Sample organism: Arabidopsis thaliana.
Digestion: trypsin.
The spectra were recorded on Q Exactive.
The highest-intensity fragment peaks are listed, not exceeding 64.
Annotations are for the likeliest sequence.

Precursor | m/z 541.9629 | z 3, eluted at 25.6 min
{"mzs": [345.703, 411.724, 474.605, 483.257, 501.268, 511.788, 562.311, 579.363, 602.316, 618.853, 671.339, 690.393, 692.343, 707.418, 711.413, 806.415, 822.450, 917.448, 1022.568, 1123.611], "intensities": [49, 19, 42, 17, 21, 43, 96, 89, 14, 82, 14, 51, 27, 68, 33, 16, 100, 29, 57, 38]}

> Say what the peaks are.
822.450 y6+, 562.311 y9++, 579.363 y4+, 618.853 y10++, 707.418 y5+, 1022.568 y8+, 690.393 y5-NH3+, 345.703 y5-NH3++, 511.788 y8++, 1123.611 y9+, 711.413 y12++, 501.268 b5+, 411.724 y6++, 483.257 b5-H2O+, 602.316 b6+, 671.339 b7-H2O+

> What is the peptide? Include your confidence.
SDGKLTSLDQYIKR
ID confidence: very strong

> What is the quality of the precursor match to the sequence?
The theoretical m/z is 541.9615, which gives an error of +2.5 ppm.